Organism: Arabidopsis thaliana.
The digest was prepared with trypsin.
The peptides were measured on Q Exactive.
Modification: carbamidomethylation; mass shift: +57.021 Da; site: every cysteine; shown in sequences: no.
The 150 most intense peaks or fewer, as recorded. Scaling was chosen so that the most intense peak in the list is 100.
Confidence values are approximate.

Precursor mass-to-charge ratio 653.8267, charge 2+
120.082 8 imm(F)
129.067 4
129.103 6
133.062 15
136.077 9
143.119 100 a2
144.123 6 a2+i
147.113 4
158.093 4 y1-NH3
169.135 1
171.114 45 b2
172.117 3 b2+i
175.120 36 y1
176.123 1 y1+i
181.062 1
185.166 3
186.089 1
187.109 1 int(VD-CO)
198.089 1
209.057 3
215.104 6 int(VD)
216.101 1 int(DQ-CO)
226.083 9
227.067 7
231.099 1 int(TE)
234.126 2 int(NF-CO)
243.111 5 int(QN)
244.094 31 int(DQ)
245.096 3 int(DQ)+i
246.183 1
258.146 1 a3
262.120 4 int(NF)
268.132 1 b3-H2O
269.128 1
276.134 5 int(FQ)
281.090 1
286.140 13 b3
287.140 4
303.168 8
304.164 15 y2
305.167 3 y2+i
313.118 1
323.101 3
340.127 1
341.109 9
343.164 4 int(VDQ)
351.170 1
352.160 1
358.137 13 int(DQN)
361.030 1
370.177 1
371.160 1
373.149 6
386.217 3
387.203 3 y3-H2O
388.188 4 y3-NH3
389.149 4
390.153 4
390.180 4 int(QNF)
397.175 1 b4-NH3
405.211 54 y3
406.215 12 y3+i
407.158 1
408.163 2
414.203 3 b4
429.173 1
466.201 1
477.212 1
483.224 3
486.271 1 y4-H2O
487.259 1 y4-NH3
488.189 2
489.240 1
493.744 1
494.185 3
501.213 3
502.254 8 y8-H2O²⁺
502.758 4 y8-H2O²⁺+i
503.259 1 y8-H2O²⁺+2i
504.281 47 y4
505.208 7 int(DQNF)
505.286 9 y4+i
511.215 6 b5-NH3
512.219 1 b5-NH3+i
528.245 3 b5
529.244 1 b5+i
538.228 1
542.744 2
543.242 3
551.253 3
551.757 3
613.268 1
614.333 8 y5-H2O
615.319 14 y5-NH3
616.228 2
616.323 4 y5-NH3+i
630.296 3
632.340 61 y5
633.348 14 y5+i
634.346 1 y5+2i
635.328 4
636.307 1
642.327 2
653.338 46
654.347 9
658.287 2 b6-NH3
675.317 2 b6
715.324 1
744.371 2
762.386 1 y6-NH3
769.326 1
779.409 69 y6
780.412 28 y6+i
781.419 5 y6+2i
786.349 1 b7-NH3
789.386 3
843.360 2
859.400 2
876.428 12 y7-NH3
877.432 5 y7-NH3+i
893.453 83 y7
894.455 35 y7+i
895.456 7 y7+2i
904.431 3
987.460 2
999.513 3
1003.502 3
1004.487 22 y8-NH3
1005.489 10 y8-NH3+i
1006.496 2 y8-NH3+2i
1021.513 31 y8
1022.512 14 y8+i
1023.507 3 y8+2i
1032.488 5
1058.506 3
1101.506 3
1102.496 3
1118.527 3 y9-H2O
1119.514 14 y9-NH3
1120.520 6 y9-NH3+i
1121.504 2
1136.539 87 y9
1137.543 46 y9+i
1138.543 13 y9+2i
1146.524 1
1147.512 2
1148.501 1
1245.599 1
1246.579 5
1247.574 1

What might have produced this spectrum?
AVDQNFQVTER
Estimated probability: 0.99